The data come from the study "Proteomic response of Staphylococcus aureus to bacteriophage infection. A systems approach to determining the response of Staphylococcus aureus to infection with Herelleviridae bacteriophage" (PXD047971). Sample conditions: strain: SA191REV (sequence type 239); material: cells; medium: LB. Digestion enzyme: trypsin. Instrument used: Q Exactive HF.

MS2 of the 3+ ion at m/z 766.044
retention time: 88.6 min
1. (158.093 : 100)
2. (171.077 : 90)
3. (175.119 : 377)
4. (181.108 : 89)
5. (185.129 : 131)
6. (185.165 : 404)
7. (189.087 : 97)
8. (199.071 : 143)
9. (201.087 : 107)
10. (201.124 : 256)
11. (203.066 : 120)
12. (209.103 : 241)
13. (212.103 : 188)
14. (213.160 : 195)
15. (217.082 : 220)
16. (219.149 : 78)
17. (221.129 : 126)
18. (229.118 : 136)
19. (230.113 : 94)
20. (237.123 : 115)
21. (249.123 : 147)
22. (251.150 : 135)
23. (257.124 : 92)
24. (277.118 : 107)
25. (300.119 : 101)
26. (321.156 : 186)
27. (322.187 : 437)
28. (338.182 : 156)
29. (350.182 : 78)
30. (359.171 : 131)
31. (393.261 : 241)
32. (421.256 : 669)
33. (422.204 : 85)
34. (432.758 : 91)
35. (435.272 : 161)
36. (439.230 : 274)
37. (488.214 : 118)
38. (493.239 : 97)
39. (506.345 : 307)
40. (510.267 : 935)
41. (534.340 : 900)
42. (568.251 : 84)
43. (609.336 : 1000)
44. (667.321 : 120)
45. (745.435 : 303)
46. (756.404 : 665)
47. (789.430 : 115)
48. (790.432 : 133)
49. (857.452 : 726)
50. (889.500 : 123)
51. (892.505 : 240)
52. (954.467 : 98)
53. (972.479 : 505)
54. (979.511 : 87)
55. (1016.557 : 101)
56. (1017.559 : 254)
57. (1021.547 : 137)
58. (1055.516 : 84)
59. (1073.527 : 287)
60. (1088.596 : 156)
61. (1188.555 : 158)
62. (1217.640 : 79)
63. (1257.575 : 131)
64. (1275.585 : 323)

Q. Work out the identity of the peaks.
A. y1 +R 175.12, y2 +Y 338.18, y3 +T 439.23, y4 +A 510.27, y5 +V 609.34, y6 +F 756.40, y7 +T 857.45, y8 +D 972.48, y9 +T 1073.53, y10 +D 1188.56, y11 +S 1275.59, b2 +VI 213.16, b4 +AH 421.26, b5 +L 534.34, b7 +PN 745.44, b8 +F 892.51, b9 +E 1021.55, y1-NH3 158.09, y2-NH3 321.16, y3-NH3 422.20, y4-NH3 493.24, y8-H2O 954.47, y9-H2O 1055.52, y11-H2O 1257.58, a2 185.17, a4 393.26, a5 506.35, AH-CO internal 181.11, IA internal 185.13, ES-CO internal 189.09, ES-H2O internal 199.07, SD internal 203.07, AH internal 209.10, PN internal 212.10, ES internal 217.08, TF-CO internal 221.13, TF internal 249.12, HL internal 251.15, FE internal 277.12, IAH internal 322.19, PNF internal 359.17, IAHL internal 435.27, PNFE internal 488.21

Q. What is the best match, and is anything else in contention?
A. VIAHLPNFESDTDTFVATYR
Conf.: very high, 99%

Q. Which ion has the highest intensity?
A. The peak at m/z 609.336 belongs to y5, i.e. the last 5 residues (VATYR), charge 1+.